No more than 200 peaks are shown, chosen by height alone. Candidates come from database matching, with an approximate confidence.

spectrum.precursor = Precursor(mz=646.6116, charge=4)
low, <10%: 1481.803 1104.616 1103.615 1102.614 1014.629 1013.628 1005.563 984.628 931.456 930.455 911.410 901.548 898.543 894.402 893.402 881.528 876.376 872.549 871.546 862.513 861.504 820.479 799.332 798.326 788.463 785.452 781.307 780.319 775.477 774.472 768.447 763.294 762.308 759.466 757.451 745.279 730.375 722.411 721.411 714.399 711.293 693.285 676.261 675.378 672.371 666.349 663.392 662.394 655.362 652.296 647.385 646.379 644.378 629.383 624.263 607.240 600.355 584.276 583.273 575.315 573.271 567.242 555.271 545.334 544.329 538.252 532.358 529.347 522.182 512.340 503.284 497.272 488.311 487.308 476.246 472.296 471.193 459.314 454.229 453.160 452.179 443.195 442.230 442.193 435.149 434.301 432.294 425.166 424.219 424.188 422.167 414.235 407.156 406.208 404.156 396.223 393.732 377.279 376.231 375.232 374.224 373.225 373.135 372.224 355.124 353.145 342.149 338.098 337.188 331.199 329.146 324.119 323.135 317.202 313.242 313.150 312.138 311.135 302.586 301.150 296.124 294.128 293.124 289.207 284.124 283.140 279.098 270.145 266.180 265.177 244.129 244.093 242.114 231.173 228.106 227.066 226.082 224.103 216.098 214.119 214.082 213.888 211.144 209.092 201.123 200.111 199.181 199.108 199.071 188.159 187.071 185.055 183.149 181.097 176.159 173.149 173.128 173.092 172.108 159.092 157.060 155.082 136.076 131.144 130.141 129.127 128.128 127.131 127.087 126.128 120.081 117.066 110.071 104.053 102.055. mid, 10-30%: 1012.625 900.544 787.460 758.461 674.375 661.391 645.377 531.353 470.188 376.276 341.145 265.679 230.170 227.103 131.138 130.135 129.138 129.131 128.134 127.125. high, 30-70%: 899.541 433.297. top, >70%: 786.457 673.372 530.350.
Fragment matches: immonium E (102.06), immonium M (104.05), tag reporter (126.13), internal-PG-CO (127.09), tag reporter (127.13), tag reporter (127.13), tag reporter (128.13), tag reporter (128.13), tag reporter (129.13), tag reporter (129.13), tag reporter (129.14), tag reporter (130.14), tag reporter (130.14), tag reporter (131.14), tag reporter (131.14), internal-PG (155.08), internal-SI-CO (173.13), internal-LP-CO (183.15), internal-GE (187.07), internal-PE-CO (199.11), internal-PE-CO isotope (200.11), internal-SI (201.12), internal-PE-H2O (209.09), internal-LP (211.14), internal-EN-CO (216.10), internal-PGS-H2O (224.10), internal-EN-H2O (226.08), internal-PE (227.10), internal-PE isotope (228.11), tag ion (230.17), tag ion isotope (231.17), internal-PGS (242.11), internal-EN (244.09), y3^2 (265.68), y3^2 isotope (266.18), internal-EPG (284.12), a1 (289.21), b1 (317.20), internal-PEN-H2O (323.14), internal-PGSS (329.15), y4^2 (331.20), internal-PEN (341.15), internal-PEN isotope (342.15), internal-ENE-H2O (355.12), internal-ENE (373.14), b2 (374.22), y1 (376.28), y1 isotope (377.28), y2 (433.30), y2 isotope (434.30), internal-PGSSI (442.23), internal-LPEN (454.23), a3 (459.31), internal-PENE (470.19), internal-PENE isotope (471.19), b3 (487.31), b3 isotope (488.31), y8^2 (503.28), y3-H2O (512.34), y3 (530.35), y3 isotope (531.35), y3 2nd isotope (532.36), b4 (544.33), b4 isotope (545.33), internal-PENEP (567.24), internal-PGSSIM (573.27), internal-PENEPG (624.26), a5 (645.38), a5 isotope (646.38), b5-H2O (655.36), y4 (661.39), y4 isotope (662.39), y4 2nd isotope (663.39), b5 (673.37), b5 isotope (674.38), b5 2nd isotope (675.38), y5-NH3 (757.45), a6 (758.46), a6 isotope (759.47), b6-H2O (768.45), y5 (774.47), y5 isotope (775.48), b6 (786.46), b6 isotope (787.46), b6 2nd isotope (788.46), y6 (861.50), y6 isotope (862.51), a7 (871.55), a7 isotope (872.55), b7-H2O (881.53), b7 (899.54), b7 isotope (900.54), b7 2nd isotope (901.55), a8 (984.63), y8 (1005.56), b8 (1012.63), b8 isotope (1013.63), b8 2nd isotope (1014.63), y9 (1102.61), y9 isotope (1103.62), y9 2nd isotope (1104.62), b12 (1481.80)
Likeliest peptide: (tmt)-SGLGELILPENEPGSSIMPGK(tmt)
Est. probability: 99%
Other candidates: none
Molecular formula: C108[13C]8H193N25[15N]2O36S
Monoisotopic mass: 2582.4031 Da
Intensity explained: 86%
Bond coverage: 16 of 20
From protein: Fumarate hydratase, mitochondrial (Fh, P97807)
Measured neutral mass: 2582.417 Da

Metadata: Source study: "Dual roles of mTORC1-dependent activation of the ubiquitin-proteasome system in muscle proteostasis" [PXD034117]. Sample organism: Mus musculus. Digest: trypsin. Instrument | Q Exactive HF.